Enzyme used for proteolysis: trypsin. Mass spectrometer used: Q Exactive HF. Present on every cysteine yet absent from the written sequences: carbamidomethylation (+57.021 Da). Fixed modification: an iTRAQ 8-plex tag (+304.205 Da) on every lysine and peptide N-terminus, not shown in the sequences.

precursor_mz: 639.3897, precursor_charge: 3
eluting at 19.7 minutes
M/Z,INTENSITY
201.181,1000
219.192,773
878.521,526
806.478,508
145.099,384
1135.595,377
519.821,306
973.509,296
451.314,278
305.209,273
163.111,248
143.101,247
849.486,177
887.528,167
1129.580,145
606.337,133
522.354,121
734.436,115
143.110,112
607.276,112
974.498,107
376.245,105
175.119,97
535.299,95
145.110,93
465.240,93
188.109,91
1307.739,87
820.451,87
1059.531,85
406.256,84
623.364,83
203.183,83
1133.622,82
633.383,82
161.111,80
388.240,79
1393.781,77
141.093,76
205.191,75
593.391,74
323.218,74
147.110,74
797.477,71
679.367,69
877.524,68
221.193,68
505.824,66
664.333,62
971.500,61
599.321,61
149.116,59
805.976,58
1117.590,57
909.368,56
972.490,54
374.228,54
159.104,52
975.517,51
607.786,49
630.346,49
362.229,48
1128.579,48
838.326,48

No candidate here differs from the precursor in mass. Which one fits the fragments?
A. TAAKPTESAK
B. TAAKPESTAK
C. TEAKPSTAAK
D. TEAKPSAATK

C (TEAKPSTAAK). Matches among the b and y ions: 3 for A, 3 for B, 8 for C and 6 for D.

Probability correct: 99%
Peak identities:
- cleaved tag, 305.209
- b1, 406.256
- y1, 451.314
- b4++, 519.821
- y2, 522.354
- b2, 535.299
- y3, 593.391
- b3, 606.337
- prec-H2O+++, 633.383
- y6, 878.521